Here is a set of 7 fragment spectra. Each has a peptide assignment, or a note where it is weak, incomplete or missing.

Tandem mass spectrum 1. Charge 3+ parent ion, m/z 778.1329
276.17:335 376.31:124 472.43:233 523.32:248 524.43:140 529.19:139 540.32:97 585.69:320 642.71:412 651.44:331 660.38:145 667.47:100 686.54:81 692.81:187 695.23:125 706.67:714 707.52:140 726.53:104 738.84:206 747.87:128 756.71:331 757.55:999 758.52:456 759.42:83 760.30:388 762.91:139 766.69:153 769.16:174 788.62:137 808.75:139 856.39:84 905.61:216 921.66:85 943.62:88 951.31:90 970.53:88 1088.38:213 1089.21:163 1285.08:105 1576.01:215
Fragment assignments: 376.31 -> y1, 523.32 -> y2, 660.38 -> y3, 757.55 -> y4, 695.23 -> y9(2+), 808.75 -> y11(2+), 943.62 -> b4, 472.43 -> b4(2+), 529.19 -> b5(2+), 585.69 -> b6(2+), 642.71 -> b7(2+), 706.67 -> b8(2+), 758.52 -> y4 M+1
Likeliest peptide: (+229.16)-K(+229.16)QVEILNQYPHFK(+229.16) selected as M+1, probability 0.85; or (+229.16)-K(+229.16)QVEILN(+0.98)QYPHFK(+229.16), probability 0.10
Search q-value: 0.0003; Organism: Mus musculus; Neutral mass: 2331.377 Da (M+1 peak); Order not fixed by the main ion series: K1-Q2, V3-E4

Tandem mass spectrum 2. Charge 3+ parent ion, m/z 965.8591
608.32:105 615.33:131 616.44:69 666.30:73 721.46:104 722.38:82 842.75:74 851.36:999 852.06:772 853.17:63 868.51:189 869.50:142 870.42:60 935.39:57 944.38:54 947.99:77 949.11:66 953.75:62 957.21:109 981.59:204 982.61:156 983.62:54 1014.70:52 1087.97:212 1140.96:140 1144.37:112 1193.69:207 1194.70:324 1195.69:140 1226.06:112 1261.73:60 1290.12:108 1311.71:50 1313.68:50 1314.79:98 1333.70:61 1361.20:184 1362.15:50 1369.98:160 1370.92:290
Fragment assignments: 615.33 -> y5, 851.36 -> y15(2+), 957.21 -> y17(2+), 608.32 -> b4, 721.46 -> b5, 868.51 -> b6, 981.59 -> b7, 1193.69 -> b9, 1313.68 -> y11-NH3, 947.99 -> y17-H2O(2+), 616.44 -> y5 M+1, 982.61 -> b7 M+1
Likeliest peptide: (+229.16)-SGAYLFLPDGQGQPYVSLRPPFVR selected as M+2, probability 0.85; or other, probability 0.15
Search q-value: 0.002; Organism: Mus musculus; Neutral mass: 2894.555 Da (M+2 peak); Order not fixed by the main ion series: S1-Y4, P8-D9, G10-R19, P20-R24

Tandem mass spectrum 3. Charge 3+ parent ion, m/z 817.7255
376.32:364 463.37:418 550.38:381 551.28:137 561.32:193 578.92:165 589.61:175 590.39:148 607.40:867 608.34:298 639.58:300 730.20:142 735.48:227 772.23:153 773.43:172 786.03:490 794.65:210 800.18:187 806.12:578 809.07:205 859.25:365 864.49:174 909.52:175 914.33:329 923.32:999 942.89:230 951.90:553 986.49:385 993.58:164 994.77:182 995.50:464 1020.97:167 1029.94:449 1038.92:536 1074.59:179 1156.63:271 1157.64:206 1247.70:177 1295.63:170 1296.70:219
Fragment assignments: 376.32 -> y1, 463.37 -> y2, 550.38 -> y3, 607.40 -> y4, 735.48 -> y5, 864.49 -> y6, 993.58 -> y7, 1156.63 -> y8, 578.92 -> y8(2+), 772.23 -> y11(2+), 914.33 -> y14(2+), 909.52 -> b9, 1295.63 -> b12, 730.20 -> b13(2+), 794.65 -> b14(2+), 859.25 -> b15(2+), 923.32 -> b16(2+), 951.90 -> b17(2+), 1038.92 -> b19(2+), 639.58 -> b12-H2O(2+), 551.28 -> y3 M+1, 608.34 -> y4 M+1, 1157.64 -> y8 M+1
Likeliest peptide: VAHSDDGVQWTVYEEQGSSK(+229.16), probability 0.99
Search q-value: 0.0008; Organism: Mus musculus; Neutral mass: 2450.155 Da; Order not fixed by the main ion series: V1-D6, G7-Q9, W10-V12

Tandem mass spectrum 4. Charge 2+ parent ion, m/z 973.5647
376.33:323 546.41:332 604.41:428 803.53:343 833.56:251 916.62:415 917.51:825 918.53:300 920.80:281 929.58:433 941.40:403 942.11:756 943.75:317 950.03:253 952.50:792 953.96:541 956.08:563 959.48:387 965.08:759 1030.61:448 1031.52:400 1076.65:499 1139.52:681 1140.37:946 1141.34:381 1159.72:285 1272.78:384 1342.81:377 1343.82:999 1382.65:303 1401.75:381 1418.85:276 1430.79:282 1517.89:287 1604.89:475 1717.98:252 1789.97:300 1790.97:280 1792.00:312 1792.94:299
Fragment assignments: 376.33 -> y1, 546.41 -> y3, 803.53 -> y5, 916.62 -> y6, 1342.81 -> y10, 604.41 -> b4, 917.51 -> b7, 1030.61 -> b8, 918.53 -> b7 M+1
Likeliest peptide: (+229.16)-LSSSPSEILQELGK(+229.16), probability 0.85; or other, probability 0.15
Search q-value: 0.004; Organism: Mus musculus; Neutral mass: 1945.115 Da; Order not fixed by the main ion series: L1-S4, P5-E7, Q10-E11, L12-G13

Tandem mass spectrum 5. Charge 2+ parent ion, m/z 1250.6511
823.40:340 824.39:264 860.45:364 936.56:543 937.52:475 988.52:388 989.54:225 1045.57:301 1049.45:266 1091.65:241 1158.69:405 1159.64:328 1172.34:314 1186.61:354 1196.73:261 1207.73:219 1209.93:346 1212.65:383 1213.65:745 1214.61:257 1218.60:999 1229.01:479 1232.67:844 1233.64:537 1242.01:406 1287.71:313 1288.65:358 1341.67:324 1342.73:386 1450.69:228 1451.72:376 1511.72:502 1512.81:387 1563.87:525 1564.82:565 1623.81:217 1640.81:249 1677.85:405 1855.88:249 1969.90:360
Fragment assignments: 823.40 -> y7, 936.56 -> y8, 1049.45 -> y9, 1212.65 -> y10, 1341.67 -> y11, 1511.72 -> y13, 860.45 -> b6, 988.52 -> b7, 1045.57 -> b8, 1158.69 -> b9, 1287.71 -> b10, 1450.69 -> b11, 1563.87 -> b12, 989.54 -> b7 M+1, 1159.64 -> b9 M+1, 1512.81 -> y13 M+1, 1564.82 -> b12 M+1
Likeliest peptide: (+229.16)-AVMNSQQGIEYILSNQGYVR selected as M+1, probability 0.65; or (+229.16)-AVMNSQQ(+0.98)GIEYILSNQGYVR, probability 0.15; or (+229.16)-AVMNSQQGIEYILSN(+0.98)QGYVR, probability 0.10; or other, probability 0.10
Organism: Mus musculus; Neutral mass: 2499.288 Da (M+1 peak)

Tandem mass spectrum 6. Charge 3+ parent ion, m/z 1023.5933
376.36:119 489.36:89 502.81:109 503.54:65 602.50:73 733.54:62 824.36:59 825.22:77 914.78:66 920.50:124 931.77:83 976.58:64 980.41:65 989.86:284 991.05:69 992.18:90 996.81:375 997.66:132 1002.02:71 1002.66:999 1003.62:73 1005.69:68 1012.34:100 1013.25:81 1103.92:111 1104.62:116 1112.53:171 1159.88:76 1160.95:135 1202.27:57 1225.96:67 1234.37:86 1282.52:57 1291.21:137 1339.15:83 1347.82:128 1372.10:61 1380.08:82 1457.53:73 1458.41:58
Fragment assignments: 376.36 -> y1, 733.54 -> y2, 825.22 -> y10(2+), 1103.92 -> y15(2+), 1339.15 -> y19(2+), 1112.53 -> b17(2+), 996.81 -> b15-H2O(2+)
Likeliest peptide: (+229.16)-YEVEITQRTAAENEFVLLK(+229.16)K(+229.16), probability 0.20; or (+229.16)-VLHDTM(+15.99)DLNHLLK(+229.16)AFLQLDK(+229.16) selected as M+1, probability 0.20; or other, probability 0.60
Neutral mass: 3067.758 Da

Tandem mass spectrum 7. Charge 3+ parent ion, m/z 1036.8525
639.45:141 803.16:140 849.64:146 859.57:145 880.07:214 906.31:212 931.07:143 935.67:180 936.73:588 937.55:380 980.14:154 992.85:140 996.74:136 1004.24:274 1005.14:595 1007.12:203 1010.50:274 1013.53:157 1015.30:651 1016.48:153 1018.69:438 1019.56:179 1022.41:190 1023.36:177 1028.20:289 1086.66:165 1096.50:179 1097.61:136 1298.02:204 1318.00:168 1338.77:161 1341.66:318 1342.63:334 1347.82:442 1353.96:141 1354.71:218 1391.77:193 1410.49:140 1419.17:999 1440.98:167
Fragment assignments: 1096.50 -> y10, 1341.66 -> y12, 980.14 -> y17(2+), 936.73 -> b7, 1353.96 -> b23(2+), 937.55 -> b7 M+1, 1097.61 -> y10 M+1, 1342.63 -> y12 M+1
Likeliest peptide: (+229.16)-ALPPAQEPDEILYVNMDEGGSHLEPR selected as M+2, probability 0.55; or other, probability 0.45
Neutral mass: 3107.536 Da (M+2 peak)

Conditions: The sample was obtained from Mus musculus. Digestion of the proteins employed trypsin. Fragmentation was carried out by CID. Fragment m/z values are accurate only to about 0.5.